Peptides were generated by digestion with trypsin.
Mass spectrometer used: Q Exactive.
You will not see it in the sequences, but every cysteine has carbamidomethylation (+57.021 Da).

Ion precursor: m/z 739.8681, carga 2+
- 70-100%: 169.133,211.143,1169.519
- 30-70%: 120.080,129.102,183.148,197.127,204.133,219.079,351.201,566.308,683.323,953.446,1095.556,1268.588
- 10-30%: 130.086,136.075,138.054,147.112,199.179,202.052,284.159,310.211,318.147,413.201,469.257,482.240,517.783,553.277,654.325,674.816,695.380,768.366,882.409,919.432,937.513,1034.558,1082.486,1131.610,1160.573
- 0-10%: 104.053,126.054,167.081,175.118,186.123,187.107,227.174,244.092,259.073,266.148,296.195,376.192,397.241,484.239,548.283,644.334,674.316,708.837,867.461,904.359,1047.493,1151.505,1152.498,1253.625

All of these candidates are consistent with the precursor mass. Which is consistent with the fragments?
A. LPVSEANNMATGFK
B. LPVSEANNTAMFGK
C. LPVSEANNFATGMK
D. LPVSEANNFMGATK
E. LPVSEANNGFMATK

Answer: B

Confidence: 0.99
Ion assignments: 104.053: immonium M | 120.080: immonium F | 129.102: y1-18 | 130.086: y1-17 | 147.112: y1 | 169.133: internal PV-28 | 183.148: a2 | 186.123: y2-18 | 187.107: y2-17 | 197.127: internal PV | 204.133: y2 | 211.143: b2 | 266.148: internal PVS-18 | 284.159: internal PVS | 310.211: b3 | 351.201: y3 | 397.241: b4 | 413.201: internal PVSE | 482.240: y4 | 484.239: internal PVSEA | 553.277: y5 | 654.325: y6 | 674.316: y13-18(2+) | 674.816: y13-17(2+) | 683.323: y13(2+) | 768.366: y7 | 882.409: y8 | 953.446: y9 | 1082.486: y10 | 1151.505: y11-18 | 1152.498: y11-17 | 1169.519: y11 | 1268.588: y12